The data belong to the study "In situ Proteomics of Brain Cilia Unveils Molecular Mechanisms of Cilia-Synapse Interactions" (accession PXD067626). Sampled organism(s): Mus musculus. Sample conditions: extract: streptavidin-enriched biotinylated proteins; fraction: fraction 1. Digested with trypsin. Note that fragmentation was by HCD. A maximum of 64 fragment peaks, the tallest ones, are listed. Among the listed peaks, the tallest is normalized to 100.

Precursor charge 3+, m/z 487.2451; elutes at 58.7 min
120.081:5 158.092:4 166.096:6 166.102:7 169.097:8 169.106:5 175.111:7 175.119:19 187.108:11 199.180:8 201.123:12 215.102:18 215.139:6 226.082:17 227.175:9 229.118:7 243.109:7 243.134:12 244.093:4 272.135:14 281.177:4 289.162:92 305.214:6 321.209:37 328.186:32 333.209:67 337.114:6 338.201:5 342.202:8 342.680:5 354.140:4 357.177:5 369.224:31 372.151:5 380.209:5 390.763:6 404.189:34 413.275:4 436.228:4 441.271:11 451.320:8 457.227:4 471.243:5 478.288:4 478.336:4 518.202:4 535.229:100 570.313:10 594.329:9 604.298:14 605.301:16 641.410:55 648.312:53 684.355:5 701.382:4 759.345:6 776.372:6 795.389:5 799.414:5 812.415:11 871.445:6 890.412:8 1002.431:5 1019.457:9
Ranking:
- VDILENQLMDNR (very high, 99%)
PTMs: none; Elemental formula: C60H102N18O22S; Calculated mass: 1458.7137 Da; Share of listed intensity explained: 62%; Protein match: Glutathione S-transferase Mu 7 (Gstm7, Q80W21); Protein positions: 97-108; Measured neutral mass: 1458.713 Da; Order not shown by the fragments: V1-D2
Fragment assignments:
120.081 5 ?
158.092 4 y1-NH3
166.096 6 ?
166.102 7 ?
169.097 8 ?
169.106 5 ?
175.111 7 ?
175.119 19 y1
187.108 11 a2
199.180 8 int IL-CO
201.123 12 int DI-CO
215.102 18 b2
215.139 6 int LE-CO
226.082 17 int EN-H2O
227.175 9 int IL
229.118 7 int DI
243.109 7 int NQ
243.134 12 int LE
244.093 4 int EN
272.135 14 y2-NH3
281.177 4 ?
289.162 92 y2
305.214 6 ?
321.209 37 ?
328.186 32 b3
333.209 67 ?
337.114 6 ?
338.201 5 ?
342.202 8 int DIL
342.680 5 ?
354.140 4 int ENQ-H2O
357.177 5 int LEN
369.224 31 ?
372.151 5 int ENQ
380.209 5 ?
390.763 6 ?
404.189 34 y3
413.275 4 a4
436.228 4 ?
441.271 11 b4
451.320 8 ?
457.227 4 ?
471.243 5 int DILE
478.288 4 ?
478.336 4 ?
518.202 4 y4-NH3
535.229 100 y4
570.313 10 b5
594.329 9 ?
604.298 14 ?
605.301 16 ?
641.410 55 ?
648.312 53 y5
684.355 5 b6
701.382 4 ?
759.345 6 y6-NH3
776.372 6 y6
795.389 5 b7-NH3
799.414 5 ?
812.415 11 b7
871.445 6 ?
890.412 8 y7
1002.431 5 y8-NH3
1019.457 9 y8